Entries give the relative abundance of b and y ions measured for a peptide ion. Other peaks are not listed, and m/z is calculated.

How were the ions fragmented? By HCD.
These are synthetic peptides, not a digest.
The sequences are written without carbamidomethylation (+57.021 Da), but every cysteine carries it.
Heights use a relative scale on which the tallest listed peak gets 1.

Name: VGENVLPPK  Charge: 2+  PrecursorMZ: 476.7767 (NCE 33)
147.113(0.10)[y1] 157.097(0.13)[b2] 244.166(0.22)[y2] 286.140(0.02)[b3] 341.218(1.00)[y3] 400.183(0.12)[b4] 454.302(0.10)[y4] 499.251(0.03)[b5] 553.371(0.02)[y5] 612.335(0.01)[b6]
667.414(0.06)[y6] 796.456(0.05)[y7] 853.478(0.23)[y8]

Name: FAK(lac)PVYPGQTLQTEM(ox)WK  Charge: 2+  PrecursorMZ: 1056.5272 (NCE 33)
147.113(0.06)[y1] 219.113(0.11)[b2] 333.192(0.04)[y2] 419.229(1.00)[b3] 516.282(0.02)[b4] 609.270(0.05)[y4] 615.350(0.05)[b5] 667.824(0.14)[y11^2+] 710.318(0.10)[y5] 749.356(0.13)[y12^2+]
778.413(0.03)[b6] 838.376(0.11)[y6] 951.460(0.06)[y7] 1052.508(0.09)[y8] 1180.567(0.02)[y9] 1237.588(0.07)[y10] 1334.641(0.73)[y11] 1497.704(0.20)[y12] 1693.825(0.18)[y14]

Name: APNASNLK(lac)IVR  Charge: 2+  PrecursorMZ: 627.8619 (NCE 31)
169.097(0.14)[b2] 175.119(1.00)[y1] 274.187(0.10)[y2] 283.140(0.30)[b3] 354.177(0.12)[b4] 387.271(0.10)[y3] 407.761(0.01)[y6^2+] 434.730(0.01)[b8^2+] 441.209(0.05)[b5] 486.795(0.01)[y8^2+]
543.817(0.01)[y9^2+] 555.252(0.01)[b6] 587.388(0.20)[y4] 592.343(0.42)[y10^2+] 668.336(0.02)[b7] 700.472(0.08)[y5] 814.515(0.20)[y6] 868.452(0.02)[b8] 901.547(0.47)[y7] 972.584(0.25)[y8]
1086.627(0.40)[y9] 1183.679(0.01)[y10]

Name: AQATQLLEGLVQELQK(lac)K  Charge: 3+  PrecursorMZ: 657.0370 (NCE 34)
147.113(0.24)[y1] 200.103(0.56)[b2] 271.140(0.22)[b3] 347.229(0.80)[y2] 372.188(0.12)[b4] 423.240(0.04)[y6^2+] 472.774(0.04)[y7^2+] 475.287(0.39)[y3] 500.246(0.21)[b5] 588.372(0.61)[y4]
613.330(0.38)[b6] 717.414(0.74)[y5] 726.414(0.15)[b7] 845.473(1.00)[y6] 855.457(0.07)[b8] 912.479(0.38)[b9] 944.541(0.60)[y7] 1025.563(0.15)[b10] 1057.625(0.10)[y8] 1114.647(0.34)[y9]
1243.689(0.22)[y10] 1356.773(0.10)[y11] 1469.857(0.03)[y12]

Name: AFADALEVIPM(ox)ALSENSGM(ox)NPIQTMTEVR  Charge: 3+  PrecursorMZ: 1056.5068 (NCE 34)
175.119(0.47)[y1] 219.113(0.23)[b2] 274.187(0.38)[y2] 403.230(0.23)[y3] 405.177(0.28)[b4] 476.214(0.19)[b5] 504.278(0.33)[y4] 537.784(0.05)[y9^2+] 589.298(0.17)[b6] 635.318(0.24)[y5]
718.341(0.25)[b7] 736.366(0.70)[y6] 817.409(0.30)[b8] 864.424(0.65)[y7] 977.508(0.15)[y8] 1074.561(1.00)[y9] 1188.604(0.34)[y10] 1392.661(0.12)[y12] 1479.693(0.05)[y13] 1593.736(0.08)[y14]
1722.779(0.07)[y15] 1809.811(0.11)[y16]

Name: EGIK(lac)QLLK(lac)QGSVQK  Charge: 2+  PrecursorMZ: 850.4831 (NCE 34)
147.113(0.20)[y1] 187.071(0.28)[b2] 275.171(0.28)[y2] 300.155(0.09)[b3] 374.240(0.19)[y3] 461.272(0.23)[y4] 480.280(0.02)[y8^2+] 500.271(0.19)[b4] 518.293(0.72)[y5] 591.840(0.04)[b9^2+]
628.330(0.24)[b5] 646.352(0.59)[y6] 700.909(0.02)[y11^2+] 741.414(0.15)[b6] 846.468(1.00)[y7] 854.498(0.07)[b7] 959.552(0.97)[y8] 1054.614(0.07)[b8] 1072.636(0.93)[y9] 1182.673(0.13)[b9]
1200.695(0.53)[y10] 1400.811(0.19)[y11]

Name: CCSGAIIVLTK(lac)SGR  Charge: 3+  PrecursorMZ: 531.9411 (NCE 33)
175.119(0.33)[y1] 232.140(0.07)[y2] 310.672(0.08)[y5^2+] 319.172(0.27)[y3] 367.214(0.06)[y6^2+] 519.289(0.34)[y4] 620.336(1.00)[y5] 733.420(0.93)[y6] 832.489(0.45)[y7] 861.396(0.02)[b8]
945.573(0.04)[y8]

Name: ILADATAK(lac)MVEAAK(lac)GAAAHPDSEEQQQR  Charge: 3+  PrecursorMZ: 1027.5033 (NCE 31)
175.119(0.11)[y1] 227.175(0.17)[b2] 298.213(0.06)[b3] 303.178(0.02)[y2] 413.239(0.05)[b4] 484.277(0.06)[b5] 559.295(0.12)[y4] 585.324(0.03)[b6] 608.318(0.01)[b11^2+] 627.279(1.00)[y10^2+]
643.837(0.03)[b12^2+] 656.361(0.04)[b7] 688.337(0.02)[y5] 698.316(0.06)[y12^2+] 762.345(0.20)[y14^2+] 817.380(0.02)[y6] 856.477(0.02)[b8] 897.922(0.09)[y16^2+] 904.412(0.04)[y7] 914.480(0.03)[b18^2+]
933.440(0.11)[y17^2+] 987.518(0.01)[b9] 997.962(0.07)[y18^2+] 1047.496(0.06)[y19^2+] 1086.586(0.01)[b10] 1089.049(0.01)[b21^2+] 1113.016(0.32)[y20^2+] 1116.492(0.14)[y9] 1213.074(0.09)[y21^2+] 1248.593(0.05)[y22^2+]
1253.551(0.05)[y10] 1299.117(0.12)[y23^2+] 1324.588(0.06)[y11] 1325.637(0.06)[b25^2+] 1334.635(0.04)[y24^2+] 1357.703(0.02)[b13] 1389.666(0.02)[b26^2+] 1392.149(0.03)[y25^2+] 1395.625(0.02)[y12] 1523.683(0.01)[y14]
1756.915(0.01)[b17]

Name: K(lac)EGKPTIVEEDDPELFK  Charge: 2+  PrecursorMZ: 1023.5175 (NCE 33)
147.113(0.28)[y1] 294.181(0.28)[y2] 330.166(0.46)[b2] 387.187(0.43)[b3] 633.361(1.00)[y5] 748.388(0.20)[y6] 1413.674(0.34)[b12] 1531.753(0.51)[y13]

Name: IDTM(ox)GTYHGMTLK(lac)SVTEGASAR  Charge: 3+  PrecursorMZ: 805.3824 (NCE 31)
175.119(0.42)[y1] 229.118(0.20)[b2] 246.156(0.07)[y2] 330.166(0.11)[b3] 333.188(0.12)[y3] 346.172(0.08)[y7^2+] 395.706(0.01)[y8^2+] 404.225(0.05)[y4] 461.247(0.42)[y5] 477.201(0.05)[b4]
496.711(0.02)[b9^2+] 539.280(0.10)[y10^2+] 562.231(0.01)[b10^2+] 590.289(0.37)[y6] 669.297(0.02)[b12^2+] 691.337(1.00)[y7] 711.867(0.01)[y13^2+] 790.405(0.23)[y8] 808.907(0.03)[y15^2+] 862.405(0.01)[b15^2+]
877.437(0.72)[y9] 890.438(0.04)[y16^2+] 912.929(0.01)[b16^2+] 935.393(0.01)[b8] 969.473(0.09)[y18^2+] 1042.991(0.04)[y19^2+] 1077.553(0.17)[y10] 1093.514(0.09)[y20^2+] 1120.514(0.01)[b21^2+] 1123.455(0.03)[b10]
1151.028(0.04)[y21^2+] 1190.638(0.10)[y11] 1224.502(0.04)[b11] 1337.586(0.07)[b12] 1422.726(0.01)[y13] 1479.747(0.03)[y14] 1537.703(0.02)[b13]

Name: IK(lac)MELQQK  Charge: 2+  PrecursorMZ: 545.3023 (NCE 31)
147.113(0.39)[y1] 275.171(0.12)[y2] 314.207(0.50)[b2] 388.702(0.02)[y6^2+] 403.230(0.13)[y3] 488.760(0.13)[y7^2+] 516.314(0.17)[y4] 574.291(0.11)[b4] 645.357(0.24)[y5] 687.375(0.06)[b5]
776.397(1.00)[y6] 815.433(0.02)[b6] 943.492(0.03)[b7] 976.513(0.34)[y7]

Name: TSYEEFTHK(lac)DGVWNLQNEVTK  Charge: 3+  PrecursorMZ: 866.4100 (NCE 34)
147.113(0.47)[y1] 189.087(0.36)[b2] 248.160(0.47)[y2] 347.229(0.26)[y3] 352.150(0.06)[b3] 476.271(0.20)[y4] 481.193(0.10)[b4] 566.293(0.05)[y9^2+] 590.314(0.51)[y5] 598.267(0.03)[b9^2+]
610.235(0.07)[b5] 684.291(0.08)[b11^2+] 718.373(0.64)[y6] 826.865(0.07)[b13^2+] 831.457(0.72)[y7] 870.439(0.16)[y14^2+] 920.963(0.06)[y15^2+] 940.429(0.07)[b15^2+] 945.500(1.00)[y8] 994.497(0.08)[y16^2+]
995.411(0.11)[b8] 1059.019(0.10)[y17^2+] 1123.540(0.11)[y18^2+] 1131.579(0.75)[y9] 1195.527(0.14)[b9] 1205.072(0.14)[y19^2+] 1230.648(0.05)[y10] 1248.588(0.24)[y20^2+] 1287.669(0.13)[y11] 1310.554(0.18)[b10]
1367.575(0.38)[b11] 1402.696(0.17)[y12] 1466.643(0.52)[b12] 1602.812(0.10)[y13]

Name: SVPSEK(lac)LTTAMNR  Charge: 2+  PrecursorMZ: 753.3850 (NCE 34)
175.119(0.24)[y1] 187.108(0.08)[b2] 284.160(0.04)[b3] 289.162(0.07)[y2] 420.202(0.16)[y3] 491.239(0.18)[y4] 503.771(0.05)[y8^2+] 592.287(0.36)[y5] 660.335(1.00)[y11^2+] 693.335(0.92)[y6]
806.419(0.86)[y7] 1006.535(0.48)[y8] 1135.578(0.42)[y9] 1222.610(0.61)[y10] 1319.662(0.50)[y11]

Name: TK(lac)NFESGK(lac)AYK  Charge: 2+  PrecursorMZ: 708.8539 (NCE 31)
147.113(0.28)[y1] 302.171(0.98)[b2] 310.176(0.26)[y2] 363.195(0.02)[y6^2+] 381.213(0.25)[y3] 390.182(0.01)[b6^2+] 416.214(0.44)[b3] 554.269(0.01)[b9^2+] 558.272(0.01)[y9^2+] 563.282(0.14)[b4]
581.329(0.13)[y4] 638.351(0.15)[y5] 658.330(0.02)[y10^2+] 725.383(0.35)[y6] 779.357(0.01)[b6] 854.425(0.49)[y7] 1001.494(0.53)[y8] 1107.532(0.01)[b9] 1115.537(1.00)[y9] 1315.653(0.03)[y10]